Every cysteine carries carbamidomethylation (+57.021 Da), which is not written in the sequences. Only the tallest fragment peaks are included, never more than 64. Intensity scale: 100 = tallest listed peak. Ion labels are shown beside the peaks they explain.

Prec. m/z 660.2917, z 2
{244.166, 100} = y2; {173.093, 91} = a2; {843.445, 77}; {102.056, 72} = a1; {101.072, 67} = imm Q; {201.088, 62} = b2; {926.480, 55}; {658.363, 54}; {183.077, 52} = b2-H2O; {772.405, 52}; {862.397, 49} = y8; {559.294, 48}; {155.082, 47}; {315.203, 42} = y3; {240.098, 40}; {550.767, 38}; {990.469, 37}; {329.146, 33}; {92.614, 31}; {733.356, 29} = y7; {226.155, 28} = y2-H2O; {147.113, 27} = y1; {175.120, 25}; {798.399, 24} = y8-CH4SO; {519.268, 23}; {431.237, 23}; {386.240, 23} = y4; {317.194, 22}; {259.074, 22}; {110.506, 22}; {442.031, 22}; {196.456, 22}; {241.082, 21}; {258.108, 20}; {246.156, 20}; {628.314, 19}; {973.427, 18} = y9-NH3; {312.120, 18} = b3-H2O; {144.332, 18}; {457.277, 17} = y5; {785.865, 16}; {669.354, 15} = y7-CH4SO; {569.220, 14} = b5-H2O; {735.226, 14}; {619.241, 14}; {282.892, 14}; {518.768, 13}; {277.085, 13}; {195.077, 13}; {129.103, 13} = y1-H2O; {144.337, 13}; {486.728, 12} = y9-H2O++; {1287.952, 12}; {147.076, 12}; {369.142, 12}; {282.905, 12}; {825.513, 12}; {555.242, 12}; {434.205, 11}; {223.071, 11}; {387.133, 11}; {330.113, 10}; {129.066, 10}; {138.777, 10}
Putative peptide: EAEQEEM(+15.99)AAAPK
ID confidence: high, 99%
Chemical formula: C53H86N14O23S; Calculated monoisotopic mass: 1318.5711 Da; Precursor mass error: -1.7 ppm; Backbone bonds with an ion: 8 of 11; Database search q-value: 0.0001; Protein: Trichohyalin-like (LOC115581325, A0A671U6P6); Taxon: Sparus aurata; Measured neutral mass: 1318.569 Da; Residues whose order the peaks leave open: E1-A2, E3-Q4, E6-M7
Likely interfering peptide: AEQM(+15.99)ANVQNAAR/2 at m/z 659.81, with y1 175.12, y2 246.16, y3 317.19, b3 329.15, y4 431.24, y5 559.29, y6 658.36, y7 772.41, y8 843.45

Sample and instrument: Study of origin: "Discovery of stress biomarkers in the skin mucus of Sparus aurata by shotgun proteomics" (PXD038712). The biological material was derived from Sparus aurata. Conditions of this sample: material: skin mucus; treatment: hypoxia. The protease here was trypsin. Tandem mass spectra were obtained on Q Exactive.